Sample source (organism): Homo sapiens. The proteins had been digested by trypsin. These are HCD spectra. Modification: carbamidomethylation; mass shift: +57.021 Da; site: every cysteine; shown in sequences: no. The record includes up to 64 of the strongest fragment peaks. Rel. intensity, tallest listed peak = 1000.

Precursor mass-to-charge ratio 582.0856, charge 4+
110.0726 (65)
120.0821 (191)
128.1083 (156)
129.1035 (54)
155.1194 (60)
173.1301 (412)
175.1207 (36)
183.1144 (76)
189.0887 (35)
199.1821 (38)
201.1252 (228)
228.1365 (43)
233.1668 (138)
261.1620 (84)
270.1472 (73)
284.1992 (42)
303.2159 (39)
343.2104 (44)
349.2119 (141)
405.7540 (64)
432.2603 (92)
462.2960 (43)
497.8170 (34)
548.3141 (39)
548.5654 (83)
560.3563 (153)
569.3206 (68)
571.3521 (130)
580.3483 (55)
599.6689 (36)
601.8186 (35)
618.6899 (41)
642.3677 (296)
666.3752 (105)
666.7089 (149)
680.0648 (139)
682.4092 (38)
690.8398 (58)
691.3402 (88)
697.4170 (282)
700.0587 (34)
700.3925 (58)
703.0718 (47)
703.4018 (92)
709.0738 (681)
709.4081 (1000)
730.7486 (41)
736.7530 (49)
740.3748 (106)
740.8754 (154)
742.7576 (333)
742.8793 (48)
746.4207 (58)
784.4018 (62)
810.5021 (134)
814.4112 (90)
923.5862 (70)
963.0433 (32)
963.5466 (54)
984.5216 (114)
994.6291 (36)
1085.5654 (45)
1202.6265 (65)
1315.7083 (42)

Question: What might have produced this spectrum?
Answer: VTSIADRLNVDFALIHKERK (confidence 99%)

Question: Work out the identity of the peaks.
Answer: 110.0726: immonium H; 120.0821: immonium F; 129.1035: y1-18; 173.1301: a2; 183.1144: b2-18; 189.0887: int TS; 201.1252: b2; 228.1365: int LN; 270.1472: b3-18; 303.2159: y2; 349.2119: y5(2+); 405.7540: y6(2+); 432.2603: y3; 462.2960: y7(2+); 497.8170: y8(2+); 560.3563: y4; 571.3521: y9(2+); 580.3483: y14(3+); 618.6899: y15(3+); 642.3677: y16(3+); 680.0648: y17(3+); 697.4170: y5; 709.0738: y18(3+); 709.4081: y18(3+) 13C; 742.7576: y19(3+); 810.5021: y6; 923.5862: y7; 963.0433: y16(2+); 963.5466: y16(2+) 13C; 994.6291: y8

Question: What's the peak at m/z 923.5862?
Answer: m/z 923.5862 corresponds to y7, i.e. the last 7 residues (LIHKERK), charge 1+.

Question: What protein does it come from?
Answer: Ribose-phosphate pyrophosphokinase 1 (PRPS1, P60891), residues 178 to 197.

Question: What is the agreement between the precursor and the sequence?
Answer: With a calculated m/z of 582.0814, the error comes to +7.2 ppm.